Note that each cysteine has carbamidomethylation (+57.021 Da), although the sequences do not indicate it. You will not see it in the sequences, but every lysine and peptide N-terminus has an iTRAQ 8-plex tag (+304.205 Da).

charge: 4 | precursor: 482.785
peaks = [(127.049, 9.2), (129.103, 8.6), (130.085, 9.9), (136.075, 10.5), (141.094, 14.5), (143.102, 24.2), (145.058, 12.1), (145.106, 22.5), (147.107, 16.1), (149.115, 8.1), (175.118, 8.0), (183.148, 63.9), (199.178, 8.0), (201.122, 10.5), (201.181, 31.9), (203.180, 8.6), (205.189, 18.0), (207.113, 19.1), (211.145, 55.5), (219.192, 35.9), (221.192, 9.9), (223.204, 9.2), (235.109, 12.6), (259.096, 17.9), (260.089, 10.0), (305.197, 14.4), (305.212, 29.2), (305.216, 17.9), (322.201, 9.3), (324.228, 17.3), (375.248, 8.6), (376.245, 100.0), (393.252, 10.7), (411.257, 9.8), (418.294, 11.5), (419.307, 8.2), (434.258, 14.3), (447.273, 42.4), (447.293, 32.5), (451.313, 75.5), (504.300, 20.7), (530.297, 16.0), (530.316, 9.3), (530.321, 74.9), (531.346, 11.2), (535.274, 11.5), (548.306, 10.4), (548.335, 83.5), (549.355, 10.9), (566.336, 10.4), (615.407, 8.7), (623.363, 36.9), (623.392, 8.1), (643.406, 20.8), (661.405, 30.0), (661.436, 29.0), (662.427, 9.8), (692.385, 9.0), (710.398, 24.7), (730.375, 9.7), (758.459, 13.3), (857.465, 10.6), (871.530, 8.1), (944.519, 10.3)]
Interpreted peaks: 451.313 = y1; 566.336 = y2; 623.363 = y3; 710.398 = y4; 857.465 = y5; 376.245 = b1; 447.293 = b2; 548.335 = b3; 661.405 = b4; 758.459 = b5; 692.385 = y4-18; 530.321 = b3-18; 643.406 = b4-18; 324.228 = internal-LPL; 411.257 = internal-PLLS; 305.212 = cleaved tag
Leading candidate: AATLPLLSFSGDK - very strong, 99%
Modified residues: only the fixed ones
Bond coverage: 10 of 12
Neutral mass: 1927.111 Da
Order not shown by the fragments: L6-S8

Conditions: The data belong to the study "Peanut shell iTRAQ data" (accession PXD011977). The material is from Arachis hypogaea. The digest was prepared with trypsin. Recorded on TripleTOF 5600.